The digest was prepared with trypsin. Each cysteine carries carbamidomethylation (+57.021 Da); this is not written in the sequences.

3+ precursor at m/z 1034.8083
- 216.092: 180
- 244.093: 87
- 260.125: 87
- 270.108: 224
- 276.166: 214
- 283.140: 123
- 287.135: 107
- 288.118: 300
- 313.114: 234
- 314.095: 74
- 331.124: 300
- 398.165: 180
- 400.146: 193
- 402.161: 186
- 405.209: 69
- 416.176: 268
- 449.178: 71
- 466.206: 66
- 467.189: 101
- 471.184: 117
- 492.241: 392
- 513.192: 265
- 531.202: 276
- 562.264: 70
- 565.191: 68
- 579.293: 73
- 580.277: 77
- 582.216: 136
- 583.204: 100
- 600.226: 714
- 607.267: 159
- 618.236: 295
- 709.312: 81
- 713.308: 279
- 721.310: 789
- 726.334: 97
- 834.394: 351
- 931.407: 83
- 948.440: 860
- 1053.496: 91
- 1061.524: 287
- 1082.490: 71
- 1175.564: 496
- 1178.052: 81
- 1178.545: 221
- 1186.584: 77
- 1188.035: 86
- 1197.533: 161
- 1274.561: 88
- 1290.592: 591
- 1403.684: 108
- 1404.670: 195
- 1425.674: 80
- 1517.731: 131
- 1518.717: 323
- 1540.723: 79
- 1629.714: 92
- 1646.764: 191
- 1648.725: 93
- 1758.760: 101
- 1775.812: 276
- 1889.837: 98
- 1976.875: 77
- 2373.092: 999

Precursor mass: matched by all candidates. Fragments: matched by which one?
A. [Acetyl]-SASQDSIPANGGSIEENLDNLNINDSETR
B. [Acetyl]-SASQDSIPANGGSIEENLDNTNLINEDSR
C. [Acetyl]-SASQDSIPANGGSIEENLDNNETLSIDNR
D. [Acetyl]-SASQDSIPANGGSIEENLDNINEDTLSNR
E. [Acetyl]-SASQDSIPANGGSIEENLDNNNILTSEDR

A, which is [Acetyl]-SASQDSIPANGGSIEENLDNLNINDSETR.

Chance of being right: 99%
Peaks accounted for: int. QD 244.093, a3 260.125, b3-H2O 270.108, y2 276.166, int. PAN 283.140, int. ASQ 287.135, b3 288.118, int. SQD-H2O 313.114, int. SQD 331.124, b4-H2O 398.165, int. ASQD 402.161, y3 405.209, b4 416.176, y8-NH3++ 466.206, y4 492.241, b5-H2O 513.192, b5 531.202, b6-H2O 600.226, y5 607.267, b6 618.236, b7-H2O 713.308, y6 721.310, y7 834.394, y8-NH3 931.407, y8 948.440, y9 1061.524, y10 1175.564, y11 1290.592, y12 1403.684, y13 1517.731, y14 1646.764, y15-NH3 1758.760, y15 1775.812